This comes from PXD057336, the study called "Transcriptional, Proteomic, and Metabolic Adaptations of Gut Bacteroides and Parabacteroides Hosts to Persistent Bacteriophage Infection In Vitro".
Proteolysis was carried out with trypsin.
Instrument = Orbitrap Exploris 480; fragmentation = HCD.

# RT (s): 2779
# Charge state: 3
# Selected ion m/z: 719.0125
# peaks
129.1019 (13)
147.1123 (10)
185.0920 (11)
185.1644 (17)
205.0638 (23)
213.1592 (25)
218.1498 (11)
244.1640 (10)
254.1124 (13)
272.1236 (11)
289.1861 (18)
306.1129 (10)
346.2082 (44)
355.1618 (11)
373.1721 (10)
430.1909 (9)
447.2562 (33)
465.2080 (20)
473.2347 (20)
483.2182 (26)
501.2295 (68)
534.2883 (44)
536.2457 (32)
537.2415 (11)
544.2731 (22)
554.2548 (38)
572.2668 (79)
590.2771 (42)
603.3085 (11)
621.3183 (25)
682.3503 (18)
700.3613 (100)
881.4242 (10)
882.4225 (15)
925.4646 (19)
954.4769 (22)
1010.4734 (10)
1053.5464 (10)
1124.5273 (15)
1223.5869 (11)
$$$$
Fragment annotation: 147.11 -> y1 | 244.16 -> y2 | 954.48 -> y8 | 1053.55 -> y9 | 925.46 -> y16(2+) | 205.06 -> b2 | 306.11 -> b3 | 129.10 -> y1-H2O | 554.25 -> b6-CH4SO
Ranked matches:
#1 M(ox)GTPQSQDQLVYQNPAHPK (90%)
Modified residues: oxidation on M1
Elemental formula: C92H143N27O31S
Theoretical neutral mass: 2154.0164 Da
Precursor mass error: -0.3 ppm
Matched intensity: 16%
Backbone bonds with an ion: 6 of 18
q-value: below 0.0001
Order taken from the database: M1-G2, P4-L10, Y12-H17